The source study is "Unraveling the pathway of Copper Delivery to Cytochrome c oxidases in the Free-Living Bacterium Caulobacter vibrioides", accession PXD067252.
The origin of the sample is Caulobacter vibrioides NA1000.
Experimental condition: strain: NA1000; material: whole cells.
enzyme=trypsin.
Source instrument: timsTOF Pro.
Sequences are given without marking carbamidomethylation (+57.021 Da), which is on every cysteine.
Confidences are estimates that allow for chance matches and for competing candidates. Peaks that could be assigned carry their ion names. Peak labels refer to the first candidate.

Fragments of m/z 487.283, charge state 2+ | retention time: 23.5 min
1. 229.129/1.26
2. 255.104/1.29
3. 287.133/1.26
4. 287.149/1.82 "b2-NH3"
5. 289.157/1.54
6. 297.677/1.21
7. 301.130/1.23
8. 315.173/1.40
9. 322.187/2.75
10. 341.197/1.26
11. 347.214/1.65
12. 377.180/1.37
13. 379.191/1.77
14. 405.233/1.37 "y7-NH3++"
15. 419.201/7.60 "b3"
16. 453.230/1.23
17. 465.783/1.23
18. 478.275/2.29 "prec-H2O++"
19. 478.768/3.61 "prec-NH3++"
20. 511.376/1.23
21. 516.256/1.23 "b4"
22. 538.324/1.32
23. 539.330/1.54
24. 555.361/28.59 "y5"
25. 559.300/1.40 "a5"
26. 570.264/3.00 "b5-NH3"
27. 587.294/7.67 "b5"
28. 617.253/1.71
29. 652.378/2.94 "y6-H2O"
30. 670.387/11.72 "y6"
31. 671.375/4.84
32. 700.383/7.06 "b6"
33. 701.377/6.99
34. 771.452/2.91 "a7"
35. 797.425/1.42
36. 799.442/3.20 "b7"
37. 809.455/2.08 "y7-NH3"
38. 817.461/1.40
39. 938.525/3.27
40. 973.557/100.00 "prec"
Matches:
  FRDPALVR, probability 99%
Elemental formula: C44H72N14O11
Calculated monoisotopic mass: 972.5505 Da
Backbone bonds with an ion: 6 of 7
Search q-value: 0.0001
From protein: DNA mismatch repair protein MutL (mutL, B8H173)
Residues: 317-324
Species: Caulobacter vibrioides
Precursor neutral mass: 972.551 Da
Stretches of unproven order: F1-R2